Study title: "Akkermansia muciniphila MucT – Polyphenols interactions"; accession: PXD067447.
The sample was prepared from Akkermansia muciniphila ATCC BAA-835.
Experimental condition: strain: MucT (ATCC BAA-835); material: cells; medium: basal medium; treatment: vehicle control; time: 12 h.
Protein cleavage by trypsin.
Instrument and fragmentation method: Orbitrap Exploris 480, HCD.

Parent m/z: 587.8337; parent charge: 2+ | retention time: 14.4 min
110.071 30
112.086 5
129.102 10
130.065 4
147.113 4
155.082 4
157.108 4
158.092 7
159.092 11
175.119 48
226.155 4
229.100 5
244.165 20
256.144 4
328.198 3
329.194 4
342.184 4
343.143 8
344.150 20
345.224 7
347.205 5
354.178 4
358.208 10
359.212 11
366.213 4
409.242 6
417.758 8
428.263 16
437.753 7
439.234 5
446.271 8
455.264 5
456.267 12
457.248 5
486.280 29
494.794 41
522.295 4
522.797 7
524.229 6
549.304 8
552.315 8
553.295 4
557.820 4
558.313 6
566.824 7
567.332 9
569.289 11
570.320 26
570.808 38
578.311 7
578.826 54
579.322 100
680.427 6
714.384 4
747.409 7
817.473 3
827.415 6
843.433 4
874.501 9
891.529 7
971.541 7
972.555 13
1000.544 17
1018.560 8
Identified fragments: imm. H 110.071 | imm. R-NH3 112.086 | internal PG 155.082 | y(1)-H2O 157.108 | y(1)-NH3 158.092 | imm. W 159.092 | y(1) 175.119 | a(2) 256.144 | y(7)-NH3++ 409.242 | y(7)++ 417.758 | y(4) 428.263 | y(8)-NH3++ 437.753 | y(8)++ 446.271 | y(9)-NH3++ 486.280 | y(9)++ 494.794 | y(5)-NH3 567.332 | prec-H2O++ 578.826 | prec-NH3++ 579.322 | y(6)-NH3 680.427 | b(6) 747.409 | y(7)-NH3 817.473 | y(8)-NH3 874.501 | y(8) 891.529 | a(9) 972.555 | b(9) 1000.544
Rank 1: WPGHIRPGVR, 99%
Modified residues: none; Monoisotopic mass: 1173.6519 Da; Precursor mass error: +0.8 ppm; Matched intensity: 59%; Bonds covered: 5 of 9; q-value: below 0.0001; Protein: Sulfatase (Amuc_1033, B2UQX4); Protein positions: 421-430; Protein's organism: Akkermansia muciniphila; Order not fixed by the main ion series: H4-R6, P7-V9